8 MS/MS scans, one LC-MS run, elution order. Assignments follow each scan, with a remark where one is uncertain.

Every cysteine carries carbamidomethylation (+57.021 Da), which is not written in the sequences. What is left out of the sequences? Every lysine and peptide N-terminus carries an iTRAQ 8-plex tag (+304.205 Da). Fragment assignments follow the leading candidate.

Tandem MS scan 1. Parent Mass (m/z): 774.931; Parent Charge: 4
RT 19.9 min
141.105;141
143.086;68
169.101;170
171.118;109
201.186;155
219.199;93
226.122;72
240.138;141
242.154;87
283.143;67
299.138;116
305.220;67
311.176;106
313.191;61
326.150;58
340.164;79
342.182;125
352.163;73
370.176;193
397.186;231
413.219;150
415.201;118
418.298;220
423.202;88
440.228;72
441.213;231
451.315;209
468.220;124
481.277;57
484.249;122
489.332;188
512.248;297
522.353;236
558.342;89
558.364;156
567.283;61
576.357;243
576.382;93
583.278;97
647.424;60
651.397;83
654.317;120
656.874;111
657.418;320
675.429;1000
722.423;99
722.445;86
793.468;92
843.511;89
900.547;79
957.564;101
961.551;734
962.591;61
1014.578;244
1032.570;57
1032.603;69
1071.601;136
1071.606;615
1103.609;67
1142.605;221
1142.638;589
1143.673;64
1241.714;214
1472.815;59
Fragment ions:
675.43  b4
961.55  y7
1071.61  b10
1142.64  b11
657.42  b4-H2O
1014.58  b9
576.36  b3
522.35  y2
418.30  b1
1241.71  b12
451.32  y1
489.33  b2
558.36  b3-H2O
957.56  b8
793.47  y5
843.51  b6
722.45  y4
651.40  y3
900.55  b7
1032.60  y8
1472.82  y14
481.28  y7^2+
Sequence: LASVPAGGGGAVAVAAAPSGGAAAPAAAEAK
Confidence: firm, 99%
Also possible: none
Bond coverage: 19 of 30; Order taken from the database: P5-A6, A13-A17, P18-A23, P25-A26

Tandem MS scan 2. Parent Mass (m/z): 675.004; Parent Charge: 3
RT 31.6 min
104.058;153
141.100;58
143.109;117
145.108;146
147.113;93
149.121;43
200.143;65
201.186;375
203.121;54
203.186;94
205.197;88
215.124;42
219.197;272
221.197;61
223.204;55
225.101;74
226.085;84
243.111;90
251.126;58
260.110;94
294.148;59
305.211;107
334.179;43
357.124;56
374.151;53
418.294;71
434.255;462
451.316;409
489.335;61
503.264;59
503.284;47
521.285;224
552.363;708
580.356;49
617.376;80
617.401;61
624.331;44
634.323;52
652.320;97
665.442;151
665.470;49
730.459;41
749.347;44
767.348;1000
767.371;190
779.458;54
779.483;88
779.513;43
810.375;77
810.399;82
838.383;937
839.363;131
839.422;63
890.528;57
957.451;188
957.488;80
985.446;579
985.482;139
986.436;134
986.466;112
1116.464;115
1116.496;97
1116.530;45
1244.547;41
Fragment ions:
767.35  b4
838.38  b5
552.36  y2
985.45  b6
434.26  b1
451.32  y1
521.29  b2
957.45  a6
665.44  y3
305.21  tag ion
652.32  b3
1116.50  b7
779.48  y4
890.53  y5-NH3
634.32  b3-H2O
503.28  b2-H2O
749.35  b4-H2O
624.33  a3
1244.55  b8
Sequence: ESMDAFMQNITK
Confidence: firm, 99%
Also possible: none
Bond coverage: 11 of 11; Order taken from the database: none

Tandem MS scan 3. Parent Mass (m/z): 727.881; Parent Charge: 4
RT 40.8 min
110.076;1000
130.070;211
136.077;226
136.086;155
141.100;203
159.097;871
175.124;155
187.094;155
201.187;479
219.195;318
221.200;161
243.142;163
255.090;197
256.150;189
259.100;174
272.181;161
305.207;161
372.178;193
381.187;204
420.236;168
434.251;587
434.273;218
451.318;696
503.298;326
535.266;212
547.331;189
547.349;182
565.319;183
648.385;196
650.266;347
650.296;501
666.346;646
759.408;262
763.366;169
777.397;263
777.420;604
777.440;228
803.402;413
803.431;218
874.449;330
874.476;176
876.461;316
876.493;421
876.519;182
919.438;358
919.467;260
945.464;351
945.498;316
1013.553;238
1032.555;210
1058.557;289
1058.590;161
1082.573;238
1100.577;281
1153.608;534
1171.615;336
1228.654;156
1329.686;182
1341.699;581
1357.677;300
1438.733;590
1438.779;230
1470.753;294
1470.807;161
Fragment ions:
666.35  y5
777.42  b4
434.25  b1
1341.70  y11
1153.61  b8-H2O
876.49  b5
803.40  y6
1171.62  b8
874.45  y7
503.30  y4
945.50  y8
1357.68  b9
1100.58  b7
759.41  b4-H2O
1082.57  b7-H2O
1013.55  b6
1438.78  y12
136.08  immonium Y
381.19  PPW internal
648.39  b3
547.33  b2
243.14  y4-H2O^2+
1058.59  y9
1470.81  b10
Sequence: ELTEVHSAWLPPWLAAHYVQTR
Confidence: firm, 99%
Also possible: none
Bond coverage: 17 of 21; Order taken from the database: P12-W13, V19-R22

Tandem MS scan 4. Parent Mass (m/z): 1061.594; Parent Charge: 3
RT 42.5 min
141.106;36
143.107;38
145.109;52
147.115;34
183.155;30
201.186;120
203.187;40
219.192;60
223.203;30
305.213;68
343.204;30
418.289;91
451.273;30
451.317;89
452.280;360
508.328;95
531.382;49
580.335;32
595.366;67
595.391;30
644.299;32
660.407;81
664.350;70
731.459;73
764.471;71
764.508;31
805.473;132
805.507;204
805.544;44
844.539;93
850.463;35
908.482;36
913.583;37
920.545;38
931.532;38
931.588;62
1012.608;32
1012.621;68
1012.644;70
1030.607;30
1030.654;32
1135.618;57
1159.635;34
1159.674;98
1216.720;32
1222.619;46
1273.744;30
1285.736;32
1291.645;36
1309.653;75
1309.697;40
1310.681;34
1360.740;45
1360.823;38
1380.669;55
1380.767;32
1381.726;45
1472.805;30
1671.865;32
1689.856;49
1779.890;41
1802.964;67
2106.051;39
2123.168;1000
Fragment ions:
805.51  y5
1159.67  b8
844.54  b5
418.29  b1
451.32  y1
731.46  b4
1012.64  b7-H2O
305.21  tag ion
1802.96  b15
595.37  y3
931.59  b6
1135.62  y8
531.38  b2
1309.70  y10
920.55  y6
913.58  b6-H2O
1216.72  b9
1671.87  b14-H2O
1030.65  b7
1285.74  b10-H2O
Sequence: IIEALSVEGSSGQNIASSNTDPLSGK
Confidence: firm, 99%
Also possible: none
Bond coverage: 15 of 25; Order taken from the database: E3-A4, S10-I15, N19-T20, P22-L23, S24-G25

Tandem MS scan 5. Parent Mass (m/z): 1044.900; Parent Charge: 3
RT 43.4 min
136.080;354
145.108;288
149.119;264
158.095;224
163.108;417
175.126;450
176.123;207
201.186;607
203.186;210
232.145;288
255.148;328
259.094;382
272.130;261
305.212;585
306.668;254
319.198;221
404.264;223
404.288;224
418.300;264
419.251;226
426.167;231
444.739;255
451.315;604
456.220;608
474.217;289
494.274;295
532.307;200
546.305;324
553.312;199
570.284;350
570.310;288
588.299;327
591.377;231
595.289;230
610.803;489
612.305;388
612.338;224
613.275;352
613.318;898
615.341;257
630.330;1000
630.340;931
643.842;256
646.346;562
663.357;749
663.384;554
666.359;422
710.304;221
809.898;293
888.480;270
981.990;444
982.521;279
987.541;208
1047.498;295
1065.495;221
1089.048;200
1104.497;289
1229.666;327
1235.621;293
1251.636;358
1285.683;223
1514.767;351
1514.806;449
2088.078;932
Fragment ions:
630.33  y5
305.21  tag ion
646.35  b3-NH3
663.38  b3
610.80  y11^2+
1514.81  b11
612.31  y5-H2O
1229.67  b8
1047.50  y9-NH3
494.27  b6^2+
809.90  y15^2+
1235.62  y23^2+
1104.50  y10-NH3
888.48  b5
272.13  y2-H2O
615.34  b8^2+
643.84  b9^2+
444.74  b5^2+
306.67  y5-H2O^2+
158.10  y1-NH3
987.54  b6
Sequence: SRDPQVLEGLDAVLDVGGVYDPSRDR
Confidence: good, 90%
Also possible: none
Bond coverage: 8 of 25; Order taken from the database: S1-D3, P4-Q5, L7-E8, L10-D11, A12-D15, V16-D21, P22-R26

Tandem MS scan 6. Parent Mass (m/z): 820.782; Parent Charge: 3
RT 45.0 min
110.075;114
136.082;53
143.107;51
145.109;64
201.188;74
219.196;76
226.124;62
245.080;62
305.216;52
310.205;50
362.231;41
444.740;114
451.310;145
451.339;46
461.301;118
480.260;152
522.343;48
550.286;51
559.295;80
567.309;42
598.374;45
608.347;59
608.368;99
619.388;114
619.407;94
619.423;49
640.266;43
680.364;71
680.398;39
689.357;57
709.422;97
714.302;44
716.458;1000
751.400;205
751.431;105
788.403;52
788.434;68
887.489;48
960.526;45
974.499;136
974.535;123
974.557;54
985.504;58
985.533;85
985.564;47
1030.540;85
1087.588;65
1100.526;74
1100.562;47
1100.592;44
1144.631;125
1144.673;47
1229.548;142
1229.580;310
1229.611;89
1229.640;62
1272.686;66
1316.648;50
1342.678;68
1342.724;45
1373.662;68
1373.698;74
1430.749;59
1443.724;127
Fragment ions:
751.40  b4
480.26  b6^2+
1144.63  y11
974.54  y9
444.74  b5^2+
1030.54  b7
559.30  b8^2+
1373.70  b11
788.43  y7
1272.69  y12
1430.75  y14
689.36  y6
550.29  b8-H2O^2+
887.49  y8
Sequence: MMLAHAASAQGISVVEQVTGR
Confidence: firm, 99%
Also possible: none
Bond coverage: 12 of 20; Order taken from the database: M1-A4, E16-R21
Another precursor seems to contribute: GVFTFEDEITSTLPPAK [z=3] - b2 461.30, b3 608.37, y3 619.41, b4 709.42, y4 716.46, b6 985.53, b7 1100.56, b9 1342.68, b10 1443.72

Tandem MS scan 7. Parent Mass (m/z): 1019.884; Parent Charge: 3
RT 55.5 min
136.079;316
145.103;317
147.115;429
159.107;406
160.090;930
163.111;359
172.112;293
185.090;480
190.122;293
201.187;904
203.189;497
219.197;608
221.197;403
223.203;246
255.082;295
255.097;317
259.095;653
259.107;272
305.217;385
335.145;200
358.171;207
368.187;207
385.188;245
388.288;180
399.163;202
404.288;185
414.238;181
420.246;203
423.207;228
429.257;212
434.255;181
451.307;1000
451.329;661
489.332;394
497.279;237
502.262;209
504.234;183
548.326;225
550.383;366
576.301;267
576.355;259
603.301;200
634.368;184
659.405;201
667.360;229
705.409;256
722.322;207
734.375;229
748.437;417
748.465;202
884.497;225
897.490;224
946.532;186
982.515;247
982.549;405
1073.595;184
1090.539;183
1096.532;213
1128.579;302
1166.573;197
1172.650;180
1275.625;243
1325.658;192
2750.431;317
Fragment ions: nothing assigned
Sequence: unassigned

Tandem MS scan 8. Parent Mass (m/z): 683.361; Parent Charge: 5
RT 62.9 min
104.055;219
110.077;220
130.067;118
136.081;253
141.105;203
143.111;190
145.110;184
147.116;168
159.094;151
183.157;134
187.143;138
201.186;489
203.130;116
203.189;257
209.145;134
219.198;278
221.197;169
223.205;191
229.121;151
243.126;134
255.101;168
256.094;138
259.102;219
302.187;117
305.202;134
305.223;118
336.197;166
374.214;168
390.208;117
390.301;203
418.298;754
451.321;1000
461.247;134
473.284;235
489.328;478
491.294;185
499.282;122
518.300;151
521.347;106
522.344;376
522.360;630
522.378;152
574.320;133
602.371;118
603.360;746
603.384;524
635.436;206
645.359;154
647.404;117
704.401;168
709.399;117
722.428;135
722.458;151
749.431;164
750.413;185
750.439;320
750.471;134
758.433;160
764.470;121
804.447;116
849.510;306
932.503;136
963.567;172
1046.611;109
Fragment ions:
451.32  y1
418.30  b1
522.36  y2
603.38  b3
489.33  b2
750.44  b4
849.51  b5
104.06  immonium M
635.44  y3
390.30  a1
963.57  b6
764.47  y4
709.40  PLYVVH internal
1046.61  b7-H2O
Sequence: LANFVNTPLYVVHVMSIDAMEEIAK
Confidence: good, 90%
Also possible: none
Bond coverage: 10 of 24; Order taken from the database: T7-E21

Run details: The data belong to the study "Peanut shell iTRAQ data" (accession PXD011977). The sample was sourced from Arachis hypogaea. Peptides were generated by digestion with trypsin. The experiment used TripleTOF 5600 as its mass spectrometer.